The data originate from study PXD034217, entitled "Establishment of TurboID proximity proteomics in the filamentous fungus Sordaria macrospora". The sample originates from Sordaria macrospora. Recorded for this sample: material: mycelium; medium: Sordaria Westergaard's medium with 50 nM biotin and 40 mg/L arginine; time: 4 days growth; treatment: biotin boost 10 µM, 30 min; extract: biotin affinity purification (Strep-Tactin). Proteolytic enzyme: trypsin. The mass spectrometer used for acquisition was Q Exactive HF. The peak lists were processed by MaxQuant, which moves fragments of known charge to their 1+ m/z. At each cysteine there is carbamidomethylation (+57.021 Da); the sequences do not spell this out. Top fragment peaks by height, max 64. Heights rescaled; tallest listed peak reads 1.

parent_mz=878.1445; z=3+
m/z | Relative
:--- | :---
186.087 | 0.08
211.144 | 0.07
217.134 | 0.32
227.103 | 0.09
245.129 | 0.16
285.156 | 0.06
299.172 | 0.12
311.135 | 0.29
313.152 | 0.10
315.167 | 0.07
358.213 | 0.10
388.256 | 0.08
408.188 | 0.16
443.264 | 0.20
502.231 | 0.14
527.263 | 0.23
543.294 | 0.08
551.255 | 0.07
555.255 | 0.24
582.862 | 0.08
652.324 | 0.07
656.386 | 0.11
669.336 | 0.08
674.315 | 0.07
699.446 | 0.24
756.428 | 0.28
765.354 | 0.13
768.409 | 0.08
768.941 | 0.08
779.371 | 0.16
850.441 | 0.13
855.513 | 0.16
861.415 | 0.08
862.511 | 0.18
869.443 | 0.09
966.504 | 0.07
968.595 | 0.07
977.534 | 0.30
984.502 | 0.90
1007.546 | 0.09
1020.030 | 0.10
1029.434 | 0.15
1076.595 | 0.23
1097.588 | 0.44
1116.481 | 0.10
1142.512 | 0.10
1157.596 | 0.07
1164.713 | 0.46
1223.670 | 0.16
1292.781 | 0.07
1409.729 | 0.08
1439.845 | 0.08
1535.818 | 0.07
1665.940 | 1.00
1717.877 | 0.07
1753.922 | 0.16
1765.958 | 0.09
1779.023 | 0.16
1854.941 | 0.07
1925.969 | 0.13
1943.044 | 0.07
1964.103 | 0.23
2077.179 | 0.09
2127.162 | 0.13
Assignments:
y4: 388.256
y7 +PTI: 699.446
y8 +Y: 862.511
y9 +D: 977.534
y10 +V: 1076.595
y11 +F: 1223.670
y15: 1535.818
y15²⁺: 768.409
b8: 984.502
b9 +I: 1097.588
b13: 1409.729
b8-H2O: 966.504
internal-PSGA: 313.152
Peptide matches:
* IREELDLDIPSGAFVDYPTIGALK - fairly confident
Molecular formula: C120H190N28O38
Calculated monoisotopic mass: 2631.3796 Da
Bond coverage: 8 of 23
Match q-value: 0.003
Residues the ladder does not order: I1-D8, P10-A13, P18-I20, G21-K24